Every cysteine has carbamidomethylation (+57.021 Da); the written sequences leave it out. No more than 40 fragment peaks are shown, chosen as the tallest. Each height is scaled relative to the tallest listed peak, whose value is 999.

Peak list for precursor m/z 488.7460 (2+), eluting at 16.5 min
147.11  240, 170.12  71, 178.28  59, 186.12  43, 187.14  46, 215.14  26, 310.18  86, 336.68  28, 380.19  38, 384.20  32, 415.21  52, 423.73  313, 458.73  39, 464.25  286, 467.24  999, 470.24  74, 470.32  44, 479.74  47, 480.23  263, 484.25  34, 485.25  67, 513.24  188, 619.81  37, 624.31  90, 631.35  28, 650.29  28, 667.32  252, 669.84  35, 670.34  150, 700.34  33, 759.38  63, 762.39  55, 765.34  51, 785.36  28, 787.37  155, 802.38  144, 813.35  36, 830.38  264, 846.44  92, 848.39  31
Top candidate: (carb)-SPREPGYK
Conf.: probable
Mods: carbamylation on the N-terminus | Formula: C42H65N13O14 | Monoisotopic mass: 975.4774 Da | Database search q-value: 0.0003 | Measured neutral mass: 975.477 Da | Order not shown by the fragments: P2-R3, P5-G6
Fragment matches: y7++ at 423.73, y4 at 464.25, b7 at 830.38, p-NH3++ at 480.23, b6 at 667.32, y1 at 147.11, b4 at 513.24, a7 at 802.38, y7 at 846.44, y2 at 310.18, a4 at 485.25, y7-NH3++ at 415.21, p-H2O++ at 479.74, b7-NH3 at 813.35, int(PREPGY) at 700.34, b3 at 384.20, b6-NH3 at 650.29

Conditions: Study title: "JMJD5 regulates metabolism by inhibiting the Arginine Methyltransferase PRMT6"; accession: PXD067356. The study's record names Homo sapiens and Mus musculus. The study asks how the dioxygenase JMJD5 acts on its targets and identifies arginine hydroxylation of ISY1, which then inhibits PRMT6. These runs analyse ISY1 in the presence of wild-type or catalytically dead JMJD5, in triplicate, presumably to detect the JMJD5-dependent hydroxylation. Conditions of this sample: genotype: JMJD5 catalytically dead mutant. For digestion, trypsin was used. Spectra from Orbitrap Fusion Lumos, fragmentation method HCD.